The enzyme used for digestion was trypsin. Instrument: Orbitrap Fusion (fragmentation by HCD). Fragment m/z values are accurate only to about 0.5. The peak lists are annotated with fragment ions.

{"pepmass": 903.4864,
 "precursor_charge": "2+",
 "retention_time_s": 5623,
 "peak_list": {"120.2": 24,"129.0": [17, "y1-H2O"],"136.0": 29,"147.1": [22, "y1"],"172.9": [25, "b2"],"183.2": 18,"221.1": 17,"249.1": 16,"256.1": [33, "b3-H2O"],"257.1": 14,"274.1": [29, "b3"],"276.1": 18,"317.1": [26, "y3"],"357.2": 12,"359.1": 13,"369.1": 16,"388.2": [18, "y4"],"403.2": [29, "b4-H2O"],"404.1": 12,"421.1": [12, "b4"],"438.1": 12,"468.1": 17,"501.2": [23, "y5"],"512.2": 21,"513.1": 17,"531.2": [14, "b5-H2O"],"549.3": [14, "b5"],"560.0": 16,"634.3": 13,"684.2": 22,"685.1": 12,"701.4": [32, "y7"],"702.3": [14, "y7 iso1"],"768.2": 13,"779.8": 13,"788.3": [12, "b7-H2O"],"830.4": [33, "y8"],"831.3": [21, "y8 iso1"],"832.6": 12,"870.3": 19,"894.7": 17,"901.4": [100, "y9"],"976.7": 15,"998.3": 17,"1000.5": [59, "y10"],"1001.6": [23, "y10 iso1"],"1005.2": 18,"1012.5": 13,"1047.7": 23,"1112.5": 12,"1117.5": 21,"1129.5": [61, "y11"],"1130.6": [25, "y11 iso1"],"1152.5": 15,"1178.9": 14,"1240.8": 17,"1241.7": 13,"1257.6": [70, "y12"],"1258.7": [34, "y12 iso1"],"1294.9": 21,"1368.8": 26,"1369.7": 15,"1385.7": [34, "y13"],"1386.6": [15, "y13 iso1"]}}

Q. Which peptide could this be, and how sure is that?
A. TATFQQEVAESILAGIK (99%)

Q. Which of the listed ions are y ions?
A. y1, y3, y4, y5, y7, y8, y9, y10, y11, y12 and y13.

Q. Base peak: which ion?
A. m/z 901.4 is y9: the last 9 residues (AESILAGIK), charge 1+.